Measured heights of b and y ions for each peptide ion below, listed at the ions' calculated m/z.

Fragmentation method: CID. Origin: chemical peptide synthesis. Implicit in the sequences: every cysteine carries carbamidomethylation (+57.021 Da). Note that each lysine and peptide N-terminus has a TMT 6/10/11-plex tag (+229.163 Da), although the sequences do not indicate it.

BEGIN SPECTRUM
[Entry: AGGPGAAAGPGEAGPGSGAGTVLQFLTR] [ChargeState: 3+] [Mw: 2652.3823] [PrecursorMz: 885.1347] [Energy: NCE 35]
Peak m/z;relative abundance;ion
839.457;100;b9+
782.436;91;b8+
777.462;86;y6+
730.896;77;y15++
1193.611;68;b13+
536.319;63;y4+
1250.633;63;b14+
1034.599;53;y9+
664.378;52;y5+
702.386;50;y14++
936.510;49;b10+
711.399;47;b7+
766.415;40;y16++
907.973;38;y19++
1122.574;36;b12+
1162.658;33;y11+
640.362;31;b6+
1105.636;22;y10+
1460.786;22;y15+
1403.764;21;y14+
876.530;20;y7+
977.578;20;y8+
1249.690;19;y12+
830.936;18;y17++
972.003;18;y21++
389.251;17;y3+
276.167;15;y2+
1404.707;14;b16+
859.447;11;y18++
993.531;11;b11+
415.250;8;b3+
1531.823;8;y16+
1007.521;7;y22++
1043.040;7;y23++
569.324;6;b5+
1120.077;6;y25++
301.207;5;b1+
489.293;5;y8++
581.833;5;y11++
1071.551;5;y24++
1177.098;5;y27++
1491.739;5;b17+
358.229;4;b2+
553.322;3;y10++
653.859;3;y13++
1148.588;3;y26++
1619.797;3;b19+
1306.711;2;y13+
1548.760;2;b18+
1990.019;2;b23+
1347.685;1;b15+
1660.865;1;y17+
1876.935;1;b22+
END SPECTRUM

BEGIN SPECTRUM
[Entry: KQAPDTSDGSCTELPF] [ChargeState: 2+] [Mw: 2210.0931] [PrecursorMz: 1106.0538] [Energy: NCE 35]
Peak m/z;relative abundance;ion
974.988;100;b14++
918.446;57;b13++
651.359;13;b8++
998.604;9;b5+
1301.710;9;b8+
786.524;4;b3+
853.925;4;b12++
803.401;3;b11++
910.398;3;y8+
1023.514;3;b15++
587.428;2;b1+
715.487;2;b2+
723.385;1;b10++
1948.969;1;b14+
END SPECTRUM

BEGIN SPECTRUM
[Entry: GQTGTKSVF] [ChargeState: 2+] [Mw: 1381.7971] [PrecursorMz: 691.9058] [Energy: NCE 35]
Peak m/z;relative abundance;ion
609.366;100;b8++
559.832;54;b7++
516.298;27;b3+
674.367;14;b5+
867.514;12;y6+
968.561;11;y7+
415.250;9;b2+
709.445;6;y4+
573.319;5;b4+
287.192;4;b1+
810.492;3;y5+
1096.620;3;y8+
END SPECTRUM

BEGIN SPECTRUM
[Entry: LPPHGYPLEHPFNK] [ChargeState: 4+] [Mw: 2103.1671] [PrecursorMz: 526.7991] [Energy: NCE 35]
Peak m/z;relative abundance;ion
685.875;100;b10++
715.885;97;y10++
367.724;83;y4++
605.843;65;y8++
366.224;60;b5++
490.319;59;y2+
617.345;56;b9++
447.755;39;b6++
337.713;38;b4++
343.254;35;b1+
734.440;33;y4+
687.374;31;y9++
376.276;29;y1+
489.936;29;b11+++
637.387;27;y3+
457.585;23;b10+++
674.419;18;b4+
440.307;15;b2+
477.592;13;y10+++
894.503;13;b6+
552.824;12;b8++
587.981;12;y13+++
500.774;11;y6++
458.585;8;y9+++
784.415;8;y11++
537.360;7;b3+
404.231;6;y8+++
436.253;6;y5++
731.440;5;b5+
371.880;3;y7+++
871.499;3;y5+
1233.683;3;b9+
245.663;2;y2++
557.316;2;y7++
807.935;2;b12++
1000.541;2;y6+
188.642;1;y1++
576.974;1;b13+++
881.467;1;y13++
END SPECTRUM

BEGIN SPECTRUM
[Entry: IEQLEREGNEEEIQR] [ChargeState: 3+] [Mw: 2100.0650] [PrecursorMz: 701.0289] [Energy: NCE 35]
Peak m/z;relative abundance;ion
843.413;100;b12++
630.302;53;y10++
714.370;47;b10++
674.347;41;y5+
778.891;40;b11++
963.984;39;b14++
974.454;38;y8+
842.482;33;b5+
416.262;30;y3+
545.304;28;y4+
600.355;27;b3+
899.955;26;b13++
472.297;22;b2+
649.849;18;b9++
713.440;18;b4+
879.916;18;y14++
499.795;17;b6++
815.395;16;y13++
1103.496;13;y9+
564.317;10;b7++
343.254;9;b1+
803.389;9;y6+
917.432;6;y7+
592.827;5;b8++
303.178;4;y2+
751.366;4;y12++
552.252;1;y9++
694.824;1;y11++
END SPECTRUM

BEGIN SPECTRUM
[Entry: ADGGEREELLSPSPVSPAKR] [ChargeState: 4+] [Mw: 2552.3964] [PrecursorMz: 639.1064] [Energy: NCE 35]
Peak m/z;relative abundance;ion
713.397;100;y18+++
416.234;54;b2+
793.769;47;b19+++
584.356;42;y9++
537.257;33;b8++
785.899;33;b13++
684.414;32;y11++
740.956;31;y12++
627.872;26;y10++
492.314;20;y7++
693.857;15;b11++
787.499;15;y5+
659.320;14;b5+
694.390;14;y17+++
593.799;13;b9++
869.999;13;y14++
751.739;12;y19+++
408.214;11;b6++
650.341;11;b10++
742.383;10;b12++
805.477;10;y13++
927.476;10;b16++
983.620;8;y7+
350.737;6;y4++
394.253;6;y5++
472.735;6;b7++
700.467;6;y4+
675.383;5;y16+++
301.207;4;b1+
530.277;4;b4+
883.960;4;b15++
473.256;3;b3+
535.830;3;y8++
886.567;3;y6+
580.335;2;y14+++
1167.705;2;y9+
302.211;1;y3++
532.377;1;y2+
603.414;1;y3+
END SPECTRUM

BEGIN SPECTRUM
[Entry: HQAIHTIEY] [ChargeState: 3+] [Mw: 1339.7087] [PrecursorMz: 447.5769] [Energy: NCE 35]
Peak m/z;relative abundance;ion
580.325;100;b8++
182.081;40;y1+
515.803;39;b7++
311.124;14;y2+
459.261;11;b6++
408.738;9;b5++
248.147;7;b2++
367.229;7;b1+
566.325;7;b3+
283.666;5;b3++
487.751;4;y8++
679.409;4;b4+
424.208;2;y3+
525.255;2;y4+
END SPECTRUM

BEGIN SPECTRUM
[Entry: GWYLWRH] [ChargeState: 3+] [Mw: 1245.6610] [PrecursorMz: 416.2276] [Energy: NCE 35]
Peak m/z;relative abundance;ion
498.257;100;y3+
546.303;76;b6++
636.334;70;b3+
611.341;26;y4+
306.174;17;y4++
249.632;12;y3++
473.271;12;b2+
156.077;11;y1+
312.178;11;y2+
749.418;11;b4+
387.706;3;y5++
287.192;2;b1+
935.498;1;b5+
END SPECTRUM

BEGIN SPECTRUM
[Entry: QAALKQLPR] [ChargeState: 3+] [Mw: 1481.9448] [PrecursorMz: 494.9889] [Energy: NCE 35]
Peak m/z;relative abundance;ion
606.397;100;b7++
549.855;78;b6++
563.369;46;y8++
654.924;20;b8++
358.229;16;b1+
527.850;15;y7++
429.266;13;b2+
500.303;12;b3+
272.172;10;y2+
175.119;8;y1+
613.387;6;b4+
385.256;5;y3+
435.790;5;y5++
513.314;4;y4+
1054.693;3;y7+
970.645;2;b5+
870.572;1;y5+
1098.703;1;b6+
1125.731;1;y8+
END SPECTRUM

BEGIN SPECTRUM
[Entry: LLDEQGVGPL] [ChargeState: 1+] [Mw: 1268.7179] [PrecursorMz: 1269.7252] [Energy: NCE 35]
Peak m/z;relative abundance;ion
984.556;100;b7+
1041.578;66;b8+
885.488;59;b6+
571.365;45;b3+
828.466;32;b5+
700.408;18;b4+
1138.631;6;b9+
456.338;5;b2+
570.325;1;y6+
927.478;1;y9+
END SPECTRUM

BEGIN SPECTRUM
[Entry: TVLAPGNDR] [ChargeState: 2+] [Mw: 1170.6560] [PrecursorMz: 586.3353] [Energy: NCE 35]
Peak m/z;relative abundance;ion
614.407;100;b4+
543.370;61;b3+
997.552;61;b8+
558.263;46;y5+
742.384;40;y7+
841.453;37;y8+
430.286;33;b2+
629.300;29;y6+
331.218;27;b1+
175.119;16;y1+
882.525;7;b7+
768.482;5;b6+
461.210;3;y4+
290.146;2;y2+
315.154;2;y6++
711.460;1;b5+
END SPECTRUM

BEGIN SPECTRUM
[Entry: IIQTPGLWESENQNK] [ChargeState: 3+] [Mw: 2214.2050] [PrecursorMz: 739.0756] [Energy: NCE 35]
Peak m/z;relative abundance;ion
685.445;100;b4+
490.319;97;y2+
952.603;94;b7+
376.276;74;y1+
732.420;53;y4+
618.377;47;y3+
717.365;47;y10++
1138.682;37;b8+
948.495;35;y6+
584.397;34;b3+
765.891;34;y11++
1267.725;32;b9+
474.751;29;y6++
632.312;29;y8++
861.463;23;y5+
539.272;18;y7++
343.254;16;b1+
839.519;16;b6+
1077.537;16;y7+
456.338;13;b2+
688.854;13;y9++
366.714;10;y4++
431.235;6;y5++
816.415;6;y12++
1354.757;6;b10+
1483.799;6;b11+
309.692;3;y3++
782.497;3;b5+
880.444;3;y13++
936.986;3;y14++
1263.617;3;y8+
1597.842;2;b12+
END SPECTRUM

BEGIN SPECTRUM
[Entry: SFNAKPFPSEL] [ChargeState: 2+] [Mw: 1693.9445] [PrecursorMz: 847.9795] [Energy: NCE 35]
Peak m/z;relative abundance;ion
782.432;100;b10++
625.869;92;b7++
1006.609;58;b5+
445.229;29;y4+
717.911;29;b9++
503.808;25;b5++
689.350;20;y6+
1250.730;16;b7+
578.314;14;b3+
649.351;11;b4+
689.882;10;y10++
1046.608;9;y7+
552.334;8;b6++
464.271;5;b2+
1117.646;5;y8+
317.202;4;b1+
674.395;4;b8++
1231.688;4;y9+
1378.757;4;y10+
592.298;3;y5+
348.177;2;y3+
1103.661;2;b6+
END SPECTRUM

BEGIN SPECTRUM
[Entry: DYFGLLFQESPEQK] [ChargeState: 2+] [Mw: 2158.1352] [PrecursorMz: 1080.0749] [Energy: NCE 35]
Peak m/z;relative abundance;ion
938.518;100;b6+
825.434;95;b5+
1221.631;86;y8+
817.462;75;y5+
730.430;73;y4+
1342.688;57;b9+
1334.715;53;y9+
712.350;51;b4+
1213.646;39;b8+
1429.720;38;b10+
946.504;36;y6+
1504.821;35;y11+
655.329;28;b3+
504.334;20;y2+
1085.587;20;b7+
508.260;18;b2+
345.197;14;b1+
1651.889;14;y12+
1814.953;14;y13+
1655.815;12;b12+
376.276;10;y1+
826.448;10;y12++
1447.799;9;y10+
1783.874;8;b13+
633.377;4;y3+
END SPECTRUM